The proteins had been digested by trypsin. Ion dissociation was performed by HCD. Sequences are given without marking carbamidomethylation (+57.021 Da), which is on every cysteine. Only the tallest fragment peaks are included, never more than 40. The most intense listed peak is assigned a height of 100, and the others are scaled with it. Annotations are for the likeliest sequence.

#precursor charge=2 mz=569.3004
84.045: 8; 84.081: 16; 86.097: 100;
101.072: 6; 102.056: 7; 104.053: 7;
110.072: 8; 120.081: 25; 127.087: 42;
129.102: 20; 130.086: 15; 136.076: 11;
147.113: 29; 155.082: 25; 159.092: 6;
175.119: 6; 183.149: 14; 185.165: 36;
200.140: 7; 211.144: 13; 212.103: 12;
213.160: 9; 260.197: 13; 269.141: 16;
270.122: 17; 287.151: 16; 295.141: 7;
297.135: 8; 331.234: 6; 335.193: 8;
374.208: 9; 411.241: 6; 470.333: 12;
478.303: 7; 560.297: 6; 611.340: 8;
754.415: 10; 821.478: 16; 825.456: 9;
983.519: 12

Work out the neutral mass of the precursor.
(m/z − 1.00728) × 2 = 1136.586 Da.

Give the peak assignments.
147.113: y1, 260.197: y2, 331.234: y3, 478.303: y4, 754.415: y6, 825.456: y7, 983.519: y9, 155.082: b2, 212.103: b3, 129.102: y1-H2O, 130.086: y1-NH3, 295.141: b4-H2O, 127.087: a2, 560.297: precursor-H2O^2, 84.045: imm(E-H2O), 84.081: imm(K-NH3), 86.097: imm(L/I), 102.056: imm(E), 120.081: imm(F)

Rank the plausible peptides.
1. GPGTAFEFALK (very high, 99%)

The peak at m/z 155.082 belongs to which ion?
The peak at m/z 155.082 belongs to b2, i.e. the first 2 residues (GP), charge 1+.

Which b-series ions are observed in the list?
b2 and b3.

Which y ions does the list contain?
y1, y2, y3, y4, y6, y7 and y9.